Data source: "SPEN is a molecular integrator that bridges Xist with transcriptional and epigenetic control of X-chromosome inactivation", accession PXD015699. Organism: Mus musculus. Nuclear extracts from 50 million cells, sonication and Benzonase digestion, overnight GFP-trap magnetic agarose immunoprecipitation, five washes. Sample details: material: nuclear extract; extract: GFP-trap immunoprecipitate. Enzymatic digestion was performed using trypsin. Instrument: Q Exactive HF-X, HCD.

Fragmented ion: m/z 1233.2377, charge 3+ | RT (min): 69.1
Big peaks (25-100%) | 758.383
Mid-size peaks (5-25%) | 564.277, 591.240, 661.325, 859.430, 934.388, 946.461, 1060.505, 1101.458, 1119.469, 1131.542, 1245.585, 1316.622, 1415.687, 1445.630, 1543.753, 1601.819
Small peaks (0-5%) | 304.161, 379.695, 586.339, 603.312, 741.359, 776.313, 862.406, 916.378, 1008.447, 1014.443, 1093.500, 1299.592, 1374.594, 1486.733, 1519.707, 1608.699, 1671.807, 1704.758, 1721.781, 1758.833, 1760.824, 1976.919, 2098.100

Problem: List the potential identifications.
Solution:
1) GQPGSAYDGTGQPSAAYLSMSQGAVANANSTPPPYER [99%]

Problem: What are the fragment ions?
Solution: 758.38 -> y(6)+, 1316.62 -> y(12)+, 1119.47 -> b(12)+, 1245.59 -> y(11)+, 661.33 -> y(5)+, 934.39 -> b(10)+, 1060.51 -> y(9)+, 1543.75 -> y(15)+, 1415.69 -> y(13)+, 859.43 -> y(7)+, 1131.54 -> y(10)+, 591.24 -> int. PGSAYD, 946.46 -> y(8)+, 1101.46 -> b(12)-H2O+, 1445.63 -> b(16)+, 564.28 -> y(4)+, 1721.78 -> b(18)+, 1758.83 -> y(17)+, 916.38 -> b(10)-H2O+, 1486.73 -> y(14)+, 1608.70 -> b(17)+, 1299.59 -> y(12)-NH3+, 741.36 -> y(6)-NH3+, 1374.59 -> b(15)+, 304.16 -> y(2)+, 379.70 -> y(6)++, 1976.92 -> y(19)+, 1671.81 -> y(16)+, 603.31 -> int. PSAAYL, 776.31 -> b(8)+, 1704.76 -> b(18)-NH3+

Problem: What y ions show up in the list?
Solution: y2, y4, y5, y6, y7, y8, y9, y10, y11, y12, y13, y14, y15, y16, y17 and y19.

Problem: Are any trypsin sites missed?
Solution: None were missed.